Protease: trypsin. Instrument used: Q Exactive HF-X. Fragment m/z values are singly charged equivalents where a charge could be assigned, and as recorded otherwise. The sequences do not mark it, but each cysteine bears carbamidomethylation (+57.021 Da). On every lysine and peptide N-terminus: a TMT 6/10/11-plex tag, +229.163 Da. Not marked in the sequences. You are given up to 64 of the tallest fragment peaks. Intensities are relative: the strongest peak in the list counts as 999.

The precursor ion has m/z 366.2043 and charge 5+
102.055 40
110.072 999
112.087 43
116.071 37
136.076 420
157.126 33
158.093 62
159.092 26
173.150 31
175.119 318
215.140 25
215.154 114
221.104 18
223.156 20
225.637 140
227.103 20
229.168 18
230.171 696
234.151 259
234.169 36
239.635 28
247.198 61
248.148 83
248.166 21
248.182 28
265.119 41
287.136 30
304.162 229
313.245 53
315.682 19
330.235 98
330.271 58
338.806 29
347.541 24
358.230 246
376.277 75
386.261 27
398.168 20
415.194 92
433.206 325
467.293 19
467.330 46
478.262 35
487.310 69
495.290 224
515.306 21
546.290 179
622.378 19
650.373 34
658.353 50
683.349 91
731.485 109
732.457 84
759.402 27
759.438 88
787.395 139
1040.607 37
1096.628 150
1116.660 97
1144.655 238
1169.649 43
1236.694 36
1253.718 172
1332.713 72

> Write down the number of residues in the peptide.
Length: 10 residues.

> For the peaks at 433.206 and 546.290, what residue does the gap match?
Here the gap is 113.084, a match for leucine or isoleucine (L/I) with its residue mass of 113.084.

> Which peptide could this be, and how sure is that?
QHYEKHLEER (prob. 0.99)

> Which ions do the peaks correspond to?
| m/z | ion |
|---|---|
| 110.072 | imm. H |
| 230.171 | tag ion |
| 136.076 | imm. Y |
| 433.206 | y(3) |
| 175.119 | y(1) |
| 358.230 | b(1) |
| 1144.655 | b(5) |
| 304.162 | y(2) |
| 495.290 | b(2) |
| 546.290 | y(4) |
| 787.395 | b(4) |
| 330.235 | a(1) |
| 1116.660 | a(5) |
| 415.194 | y(3)-H2O |
| 683.349 | y(5) |
| 248.148 | b(2)^2 |
| 1332.713 | y(8) |
| 487.310 | internal EK |
| 158.093 | y(1)-NH3 |
| 658.353 | b(3) |
| 1169.649 | y(7) |
| 112.087 | imm. R-NH3 |
| 102.055 | imm. E |
| 1040.607 | y(6) |
| 478.262 | b(2)-NH3 |
| 650.373 | internal YEK |
| 287.136 | y(2)-NH3 |
| 239.635 | b(2)-NH3^2 |
| 759.402 | a(4) |
| 347.541 | y(6)^3 |
| 467.293 | a(2) |

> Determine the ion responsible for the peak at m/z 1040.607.
m/z 1040.607 corresponds to y(6), i.e. the last 6 residues (KHLEER), charge 1+.

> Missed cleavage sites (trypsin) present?
1 altogether: after K5.